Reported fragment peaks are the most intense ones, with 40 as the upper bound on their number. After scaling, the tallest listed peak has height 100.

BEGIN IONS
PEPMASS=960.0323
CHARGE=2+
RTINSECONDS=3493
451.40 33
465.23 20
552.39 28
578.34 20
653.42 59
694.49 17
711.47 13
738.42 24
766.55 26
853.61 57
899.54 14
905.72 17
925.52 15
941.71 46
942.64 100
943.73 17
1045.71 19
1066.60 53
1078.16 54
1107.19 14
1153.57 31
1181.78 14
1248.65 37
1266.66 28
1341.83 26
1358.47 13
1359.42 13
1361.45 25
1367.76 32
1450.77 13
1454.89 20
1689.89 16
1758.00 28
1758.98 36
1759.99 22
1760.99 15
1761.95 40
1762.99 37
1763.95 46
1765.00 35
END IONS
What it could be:
  (+304.21)-C(+57.02)IC(+57.02)SQLSLTTK(+304.21): firm
PTMs: a TMTpro tag on the N-terminus, carbamidomethylation on C1, carbamidomethylation on C3 and a TMTpro tag on K11
Mass error: -0.7 ppm
Explained intensity: 46%
Bond coverage: 8 of 10
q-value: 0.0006
Protein match: Secernin-1 (SCRN1, Q12765)
Measured neutral mass: 1918.050 Da
Residues whose order the peaks leave open: S4-L6
Identified fragments:
y1: 451.40
y2: 552.39
y3: 653.42
y4: 766.55
y5: 853.61
y8: 1181.78
y9: 1341.83
y10: 1454.89
b1: 465.23
b2: 578.34
b3: 738.42
b6: 1066.60
b7: 1153.57
b8: 1266.66
b9: 1367.76
b8-H2O: 1248.65
b10-H2O: 1450.77
a5: 925.52

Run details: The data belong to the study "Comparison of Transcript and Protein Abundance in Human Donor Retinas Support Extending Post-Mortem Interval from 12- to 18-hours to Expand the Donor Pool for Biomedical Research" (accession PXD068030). Species of origin: Homo sapiens. Sample conditions: material: retina (macular punch inferior to fovea); mixed in multiplex: post-mortem interval 12 h and 18 h, 7 donors; fraction: high pH fraction 31% acetonitrile. Digestion: trypsin. Fragment spectra were generated by CID and measured on Orbitrap Eclipse. The fragment scans are low resolution (about ±0.5 m/z).